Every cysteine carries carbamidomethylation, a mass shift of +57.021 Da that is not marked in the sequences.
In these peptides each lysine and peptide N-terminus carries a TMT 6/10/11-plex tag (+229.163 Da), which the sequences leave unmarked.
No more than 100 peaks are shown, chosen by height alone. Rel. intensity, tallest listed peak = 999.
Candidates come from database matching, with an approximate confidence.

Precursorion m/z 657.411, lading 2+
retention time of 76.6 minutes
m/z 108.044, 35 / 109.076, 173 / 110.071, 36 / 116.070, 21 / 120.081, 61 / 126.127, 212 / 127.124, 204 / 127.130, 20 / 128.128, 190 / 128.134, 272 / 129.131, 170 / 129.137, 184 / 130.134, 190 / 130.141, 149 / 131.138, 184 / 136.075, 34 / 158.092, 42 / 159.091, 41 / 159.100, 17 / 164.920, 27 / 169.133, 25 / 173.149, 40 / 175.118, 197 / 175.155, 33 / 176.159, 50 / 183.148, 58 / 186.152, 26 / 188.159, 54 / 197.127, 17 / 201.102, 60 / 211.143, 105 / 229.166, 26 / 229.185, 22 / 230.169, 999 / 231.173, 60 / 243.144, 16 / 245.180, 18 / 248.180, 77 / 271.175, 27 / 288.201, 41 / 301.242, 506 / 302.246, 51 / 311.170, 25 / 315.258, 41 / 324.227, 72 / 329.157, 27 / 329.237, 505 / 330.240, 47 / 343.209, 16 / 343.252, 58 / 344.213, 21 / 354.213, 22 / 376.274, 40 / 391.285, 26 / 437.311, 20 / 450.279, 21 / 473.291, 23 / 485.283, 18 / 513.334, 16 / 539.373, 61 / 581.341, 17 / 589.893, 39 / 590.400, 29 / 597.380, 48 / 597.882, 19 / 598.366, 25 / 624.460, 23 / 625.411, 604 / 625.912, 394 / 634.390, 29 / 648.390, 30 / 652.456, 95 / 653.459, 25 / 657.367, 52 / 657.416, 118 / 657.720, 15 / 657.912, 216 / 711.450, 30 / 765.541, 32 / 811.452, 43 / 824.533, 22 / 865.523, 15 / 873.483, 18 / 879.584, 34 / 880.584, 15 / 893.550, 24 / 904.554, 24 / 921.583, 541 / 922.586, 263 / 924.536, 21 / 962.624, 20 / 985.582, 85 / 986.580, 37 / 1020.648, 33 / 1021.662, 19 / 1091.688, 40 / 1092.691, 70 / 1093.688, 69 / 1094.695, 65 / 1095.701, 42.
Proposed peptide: VPLILNM(ox)IR (secure)
Modifications: oxidation on M7
Cleavages seen: 7 of 8
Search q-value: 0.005
Precursor neutral mass: 1312.807 Da
Residues the ladder does not order: P2-L3
Annotation:
ion	m/z
reporter ion	126.127
reporter ion	127.124
reporter ion	127.130
reporter ion	128.128
reporter ion	128.134
reporter ion	129.131
reporter ion	129.137
reporter ion	130.134
reporter ion	130.141
reporter ion	131.138
y1-NH3	158.092
y1	175.118
whole tag	230.169
whole tag M+1	231.173
y2-NH3	271.175
y2	288.201
a1	301.242
a1 M+1	302.246
PLI internal	324.227
b1	329.237
b1 M+1	330.240
PLIL internal	437.311
y4-CH4SO	485.283
b3	539.373
y5-CH4SO	598.366
a4	624.460
precursor-CH4SO++	625.411
precursor-CH4SO++ M+1	625.912
b4	652.456
b4 M+1	653.459
y6-CH4SO	711.450
b5	765.541
y7-CH4SO	824.533
b6	879.584
b6 M+1	880.584
y8-CH4SO	921.583
y8-CH4SO M+1	922.586
b7-CH4SO	962.624
y8	985.582
y8 M+1	986.580

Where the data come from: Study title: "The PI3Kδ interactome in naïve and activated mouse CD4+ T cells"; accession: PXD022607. The sample was sourced from Mus musculus. The enzyme used for digestion was trypsin. Fragmentation by HCD; spectra measured on Q Exactive Plus.